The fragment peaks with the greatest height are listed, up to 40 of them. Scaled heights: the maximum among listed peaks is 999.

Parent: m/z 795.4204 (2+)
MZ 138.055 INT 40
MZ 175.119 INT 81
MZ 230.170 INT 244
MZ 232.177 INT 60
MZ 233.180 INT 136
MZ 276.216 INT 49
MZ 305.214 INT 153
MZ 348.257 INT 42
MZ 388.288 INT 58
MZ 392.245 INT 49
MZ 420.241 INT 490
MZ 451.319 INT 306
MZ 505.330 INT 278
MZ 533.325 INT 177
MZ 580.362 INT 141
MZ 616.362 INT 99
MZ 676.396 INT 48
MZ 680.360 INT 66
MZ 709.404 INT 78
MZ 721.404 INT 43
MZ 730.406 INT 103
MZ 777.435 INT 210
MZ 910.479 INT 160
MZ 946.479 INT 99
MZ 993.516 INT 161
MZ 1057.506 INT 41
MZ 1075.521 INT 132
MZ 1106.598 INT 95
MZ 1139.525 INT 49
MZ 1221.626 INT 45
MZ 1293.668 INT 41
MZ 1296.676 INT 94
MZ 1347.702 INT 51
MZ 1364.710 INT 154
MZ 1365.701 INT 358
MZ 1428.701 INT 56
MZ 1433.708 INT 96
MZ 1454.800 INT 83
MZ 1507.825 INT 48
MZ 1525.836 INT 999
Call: [+304.2071]-DIM[+15.9949]NSEEK[+304.2071] (0.95); else [+304.2071]-EVM[+15.9949]NSEEK[+304.2071] (0.05)
Another sequence also explains some of the peaks.
Formula: C54[13C]14H114N12[15N]4O24S; Share of listed intensity explained: 47%; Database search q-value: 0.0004; Source protein: Tripartite motif-containing 12C (Trim12c, D3Z3L3); Taxon: Mus musculus; Residues the ladder does not order: N4-S5
Peak identities, taking the likeliest candidate: [(420.241, "b1"), (451.319, "y1"), (505.330, "a2"), (533.325, "b2"), (993.516, "y6-CH4SO"), (910.479, "y5"), (305.214, "whole tag"), (580.362, "y2"), (1075.521, "b7-CH4SO"), (730.406, "b4-CH4SO"), (946.479, "b6-CH4SO"), (616.362, "b3-CH4SO"), (1106.598, "y7-CH4SO"), (709.404, "y3"), (680.360, "b3"), (392.245, "a1"), (1139.525, "b7"), (1057.506, "y6")]

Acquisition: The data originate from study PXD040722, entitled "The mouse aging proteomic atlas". The biological material was derived from Mus musculus. Sample conditions: strain: C57BL/6J; genotype: wild type; mixed in run: ages 6, 15, 24 and 30 months. Protease: trypsin. Acquisition instrument: Orbitrap Fusion Lumos.